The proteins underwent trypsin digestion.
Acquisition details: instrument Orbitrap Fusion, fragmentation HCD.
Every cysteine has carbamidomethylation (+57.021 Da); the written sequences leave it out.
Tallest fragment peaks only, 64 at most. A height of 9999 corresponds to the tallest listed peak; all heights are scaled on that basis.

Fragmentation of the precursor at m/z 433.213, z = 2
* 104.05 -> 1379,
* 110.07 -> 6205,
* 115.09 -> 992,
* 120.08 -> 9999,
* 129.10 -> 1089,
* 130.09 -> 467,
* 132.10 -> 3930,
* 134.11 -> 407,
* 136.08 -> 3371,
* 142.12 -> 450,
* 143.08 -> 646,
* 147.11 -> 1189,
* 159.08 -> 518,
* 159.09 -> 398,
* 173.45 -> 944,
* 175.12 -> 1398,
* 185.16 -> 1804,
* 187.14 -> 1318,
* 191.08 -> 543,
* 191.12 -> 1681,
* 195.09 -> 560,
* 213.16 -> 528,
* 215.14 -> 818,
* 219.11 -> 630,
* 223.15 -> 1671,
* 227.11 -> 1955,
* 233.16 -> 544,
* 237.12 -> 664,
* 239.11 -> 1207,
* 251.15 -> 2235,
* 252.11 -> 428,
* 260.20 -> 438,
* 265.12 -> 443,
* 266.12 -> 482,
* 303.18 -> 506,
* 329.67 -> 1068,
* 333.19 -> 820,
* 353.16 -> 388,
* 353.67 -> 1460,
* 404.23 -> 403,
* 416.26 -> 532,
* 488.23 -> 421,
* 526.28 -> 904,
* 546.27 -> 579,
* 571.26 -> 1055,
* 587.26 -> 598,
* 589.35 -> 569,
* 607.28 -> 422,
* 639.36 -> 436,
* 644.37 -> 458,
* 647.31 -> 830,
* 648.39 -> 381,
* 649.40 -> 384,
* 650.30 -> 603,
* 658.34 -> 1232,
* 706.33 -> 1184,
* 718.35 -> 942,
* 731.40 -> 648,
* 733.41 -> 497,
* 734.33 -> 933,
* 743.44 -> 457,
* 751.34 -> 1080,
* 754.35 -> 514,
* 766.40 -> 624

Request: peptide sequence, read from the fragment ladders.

With m/z 433.213 and charge 2+, the precursor has a neutral mass of 864.411 Da.

y-ion ladder, read starting at the C-terminus, from H2O plus a proton (19.018):
y1 132.10: +113.08 = L/I
y(n) 546.27: +414.17 = a gap, not read here
y(n) 647.31: +101.04 = T
y(n) 718.35: +71.04 = A
Delta mass, final y ion to intact peptide (MH+): 147.07 = F

For the b series, read from the N-terminus and start from a proton (1.007):
b2 219.11: +218.10 = maybe A + F; order not shown
b(n) 571.26: +352.15 = a gap, not read here
b(n) 734.33: +163.07 = Y
Interval from the last b ion to the full peptide (MH+ less H2O): 113.08 = L/I

From b 571.26, y 546.27 and the neutral mass: 251.10 = maybe H + N; order not shown

Sequence with mass gaps: FAT[251.10 Da]YL. L is written for L/I.

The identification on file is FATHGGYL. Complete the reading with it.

HGG weighs 251.102, for the gap of 251.10.
Peptide mass: 864.413 Da (calculated).

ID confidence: confident
Labelled peaks:
110.07 immonium H
120.08 immonium F
132.10 y1
136.08 immonium Y
191.12 a2
195.09 int(HG)
219.11 b2
239.11 int(TH)
252.11 int(HGG)
353.16 int(THGG)
546.27 y5
571.26 b6
647.31 y6
706.33 a7
718.35 y7
734.33 b7